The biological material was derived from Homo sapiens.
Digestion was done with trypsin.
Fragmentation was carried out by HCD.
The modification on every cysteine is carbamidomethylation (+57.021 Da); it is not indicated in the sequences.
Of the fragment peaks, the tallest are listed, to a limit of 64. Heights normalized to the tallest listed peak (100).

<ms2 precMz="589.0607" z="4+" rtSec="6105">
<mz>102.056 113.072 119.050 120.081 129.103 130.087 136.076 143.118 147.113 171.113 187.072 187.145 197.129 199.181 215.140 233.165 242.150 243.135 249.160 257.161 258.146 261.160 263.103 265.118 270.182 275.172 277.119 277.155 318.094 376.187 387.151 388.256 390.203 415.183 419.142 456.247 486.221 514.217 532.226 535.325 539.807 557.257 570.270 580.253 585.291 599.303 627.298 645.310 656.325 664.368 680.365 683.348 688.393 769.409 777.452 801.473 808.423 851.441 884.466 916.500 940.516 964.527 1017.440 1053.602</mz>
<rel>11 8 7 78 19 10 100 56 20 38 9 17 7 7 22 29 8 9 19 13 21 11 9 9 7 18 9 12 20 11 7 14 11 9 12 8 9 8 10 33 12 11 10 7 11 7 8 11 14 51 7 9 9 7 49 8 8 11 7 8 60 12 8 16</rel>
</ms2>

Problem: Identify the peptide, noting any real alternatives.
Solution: AVVGEEALTSDDLLYLEFLQK, probability 0.99

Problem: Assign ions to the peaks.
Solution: 102.056 is imm E, 120.081 is imm F, 129.103 is y1-H2O+, 130.087 is y1-NH3+, 136.076 is imm Y, 143.118 is a2+, 147.113 is y1+, 171.113 is b2+, 187.072 is int GE, 187.145 is int LT-CO, 197.129 is int LT-H2O, 215.140 is int LT, 233.165 is int FL-CO, 242.150 is int LQ, 243.135 is int LE, 249.160 is int LY-CO, 257.161 is y2-H2O+, 258.146 is y2-NH3+, 261.160 is int FL, 270.182 is b3+, 275.172 is y2+, 277.119 is int EF, 277.155 is int LY, 318.094 is int SDD, 387.151 is int GEEA, 388.256 is y3+, 390.203 is int LEF, 415.183 is int VGEE, 419.142 is int TSDD, 456.247 is b5+, 535.325 is y4+, 585.291 is b6+, 656.325 is b7+, 664.368 is y5+, 769.409 is b8+, 777.452 is y6+, 940.516 is y7+, 1053.602 is y8+

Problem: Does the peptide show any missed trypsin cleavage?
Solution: Zero.